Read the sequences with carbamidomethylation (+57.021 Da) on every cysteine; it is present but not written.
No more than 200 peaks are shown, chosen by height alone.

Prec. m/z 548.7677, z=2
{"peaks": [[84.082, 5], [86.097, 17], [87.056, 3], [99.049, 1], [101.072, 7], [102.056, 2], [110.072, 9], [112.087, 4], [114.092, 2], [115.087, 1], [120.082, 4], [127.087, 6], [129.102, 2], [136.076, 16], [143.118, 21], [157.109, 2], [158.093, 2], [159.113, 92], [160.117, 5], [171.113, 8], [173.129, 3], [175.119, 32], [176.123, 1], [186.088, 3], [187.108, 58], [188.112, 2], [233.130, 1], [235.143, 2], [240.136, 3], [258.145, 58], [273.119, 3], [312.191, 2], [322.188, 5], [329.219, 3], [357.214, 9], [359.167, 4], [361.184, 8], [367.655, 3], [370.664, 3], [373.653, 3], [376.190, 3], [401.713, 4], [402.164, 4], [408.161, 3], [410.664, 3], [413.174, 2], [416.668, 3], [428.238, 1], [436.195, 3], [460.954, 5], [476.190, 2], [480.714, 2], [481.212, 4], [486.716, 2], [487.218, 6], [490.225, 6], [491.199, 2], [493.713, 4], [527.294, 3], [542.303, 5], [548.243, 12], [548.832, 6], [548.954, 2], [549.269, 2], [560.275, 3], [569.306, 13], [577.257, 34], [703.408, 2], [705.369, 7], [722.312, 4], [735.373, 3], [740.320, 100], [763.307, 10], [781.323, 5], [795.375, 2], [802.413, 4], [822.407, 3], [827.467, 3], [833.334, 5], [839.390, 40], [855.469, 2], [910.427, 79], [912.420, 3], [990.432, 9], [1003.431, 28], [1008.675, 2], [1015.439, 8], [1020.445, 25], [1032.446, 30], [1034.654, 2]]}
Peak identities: 740.32 [y(6)] | 159.11 [a(2)] | 910.43 [y(8)] | 258.15 [b(3)] | 187.11 [b(2)] | 839.39 [y(7)] | 577.26 [y(5)] | 175.12 [y(1)] | 143.12 [int(VA-CO)] | 136.08 [imm Y] | 357.21 [b(4)] | 171.11 [int(VA)] | 361.18 [y(3)] | 490.23 [y(4)] | 160.12 [a(2) isotope] | 112.09 [imm R-NH3] | 722.31 [y(6)-H2O] | 240.14 [b(3)-H2O] | 273.12 [y(2)-NH3] | 370.66 [y(6)++] | 329.22 [a(4)] | 188.11 [b(2) isotope] | 157.11 [y(1)-H2O] | 158.09 [y(1)-NH3] | 102.06 [imm E] | 176.12 [y(1) isotope]
Peptide call: SVAVYSEADR
Est. probability: 99%
Elemental formula: C46H73N13O18
Calculated mass: 1095.5197 Da
Precursor error: +1.1 ppm
Bond coverage: 7 of 9
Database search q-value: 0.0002
Neutral mass: 1095.521 Da

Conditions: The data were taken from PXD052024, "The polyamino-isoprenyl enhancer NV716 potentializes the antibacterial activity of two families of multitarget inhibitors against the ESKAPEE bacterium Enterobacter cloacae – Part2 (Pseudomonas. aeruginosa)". The sample was sourced from Pseudomonas aeruginosa BWHPSA046. Sample details: strain: PAO1; material: total cell lysate; extract: streptavidin enrichment of desthiobiotin-clicked proteins. Protein digestion was performed with trypsin. Acquisition was done on Q Exactive Plus. These are deconvoluted peaks, so an ion of higher charge, the precursor included, can appear at its 1+ m/z.